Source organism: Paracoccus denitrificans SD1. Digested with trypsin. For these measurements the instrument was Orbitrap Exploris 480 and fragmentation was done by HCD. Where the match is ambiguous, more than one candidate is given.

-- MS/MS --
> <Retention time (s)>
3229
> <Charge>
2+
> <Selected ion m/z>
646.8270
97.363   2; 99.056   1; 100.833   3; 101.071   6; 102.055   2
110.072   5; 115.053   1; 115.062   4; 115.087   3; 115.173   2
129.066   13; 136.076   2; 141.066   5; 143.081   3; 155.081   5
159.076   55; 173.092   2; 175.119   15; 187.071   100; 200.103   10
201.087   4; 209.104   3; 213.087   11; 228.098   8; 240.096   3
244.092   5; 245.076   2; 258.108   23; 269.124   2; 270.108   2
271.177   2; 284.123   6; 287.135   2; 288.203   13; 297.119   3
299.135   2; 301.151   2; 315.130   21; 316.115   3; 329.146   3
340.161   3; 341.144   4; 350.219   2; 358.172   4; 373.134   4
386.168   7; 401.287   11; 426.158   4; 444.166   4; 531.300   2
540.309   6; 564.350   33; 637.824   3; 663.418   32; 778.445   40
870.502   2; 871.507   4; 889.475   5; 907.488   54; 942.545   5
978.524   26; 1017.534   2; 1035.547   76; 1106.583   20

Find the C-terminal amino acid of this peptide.
That is arginine (R).

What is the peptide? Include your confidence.
DAAGAEDVYILR - 0.99

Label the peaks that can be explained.
101.071 -> internal AG-28 | 102.055 -> immonium E | 115.087 -> internal AA-28 | 129.066 -> internal AG | 136.076 -> immonium Y | 143.081 -> internal AA | 159.076 -> a2 | 173.092 -> internal AE-28 | 175.119 -> y1 | 187.071 -> b2 | 200.103 -> internal AAG | 201.087 -> internal AE | 240.096 -> b3-18 | 245.076 -> internal ED | 258.108 -> b3 | 271.177 -> y2-17 | 287.135 -> a4 | 288.203 -> y2 | 297.119 -> b4-18 | 315.130 -> b4 | 316.115 -> internal AED | 329.146 -> internal AGAE | 358.172 -> a5 | 373.134 -> internal GAED | 386.168 -> b5 | 401.287 -> y3 | 564.350 -> y4 | 637.824 -> precursor-18(2+) | 663.418 -> y5 | 778.445 -> y6 | 889.475 -> y7-18 | 907.488 -> y7 | 978.524 -> y8 | 1017.534 -> y9-18 | 1035.547 -> y9 | 1106.583 -> y10

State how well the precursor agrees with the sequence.
The deviation from the calculated m/z of 646.8277 is -1.1 ppm.

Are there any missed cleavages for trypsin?
None present.

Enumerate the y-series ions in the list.
y1, y2, y3, y4, y5, y6, y7, y8, y9 and y10.

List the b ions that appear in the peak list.
b2, b3, b4 and b5.